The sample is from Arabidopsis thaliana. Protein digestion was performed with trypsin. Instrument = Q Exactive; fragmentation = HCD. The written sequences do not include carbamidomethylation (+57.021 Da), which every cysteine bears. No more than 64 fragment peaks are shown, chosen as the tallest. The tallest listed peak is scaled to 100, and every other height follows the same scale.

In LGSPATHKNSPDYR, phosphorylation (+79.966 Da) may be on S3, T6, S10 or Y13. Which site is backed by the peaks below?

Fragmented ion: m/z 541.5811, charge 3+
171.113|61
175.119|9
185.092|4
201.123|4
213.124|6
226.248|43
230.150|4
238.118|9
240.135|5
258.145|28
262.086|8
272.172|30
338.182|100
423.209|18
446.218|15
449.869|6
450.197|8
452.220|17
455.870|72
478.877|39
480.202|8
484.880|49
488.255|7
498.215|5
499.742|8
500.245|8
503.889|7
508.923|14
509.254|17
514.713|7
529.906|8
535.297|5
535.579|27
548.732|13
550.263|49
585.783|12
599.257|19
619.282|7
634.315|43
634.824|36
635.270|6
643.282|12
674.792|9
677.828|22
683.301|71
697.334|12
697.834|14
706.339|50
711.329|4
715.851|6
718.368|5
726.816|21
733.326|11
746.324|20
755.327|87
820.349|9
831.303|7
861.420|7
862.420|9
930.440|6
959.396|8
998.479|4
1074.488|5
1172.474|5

The modification is assigned to S10: LGSPATHKNS[Phospho]PDYR. Localization to S10 is in line with y2 at 338.182, y4 at 550.263 and b12^2 at 643.282; localization to Y13 is not. Localization to S10 is in line with y7^2 at 480.202, y8^2 at 548.732 and y7 at 959.396; localization to T6 is not. The fragment evidence, b3 at 258.145, y9^2 at 599.257 and y11^2 at 683.301, agrees with S10 but not with S3.

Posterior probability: 99%
Interpreted peaks:
171.113 b2
175.119 y1
185.092 internal SP
230.150 a3
240.135 b3-H2O
258.145 b3
338.182 y2
455.870 y11^3
480.202 y7^2
484.880 y12^3
488.255 b10-H3PO4^2
499.742 y8-H3PO4^2
500.245 y8-H3PO4^2 13C
503.889 y13^3
508.923 parent-H3PO4^3
509.254 parent-H3PO4^3 13C
535.297 internal PATHK
535.579 parent-H2O^3
548.732 y8^2
550.263 y4
585.783 y10-H3PO4^2
599.257 y9^2
619.282 y5-H3PO4
634.315 y11-H3PO4^2
643.282 b12^2
674.792 y11-NH3^2
677.828 y12-H3PO4^2
683.301 y11^2
706.339 y13-H3PO4^2
726.816 y12^2
733.326 y6-H3PO4
746.324 y13-H2O^2
755.327 y13^2
831.303 y6
861.420 y7-H3PO4
959.396 y7
998.479 y8-H3PO4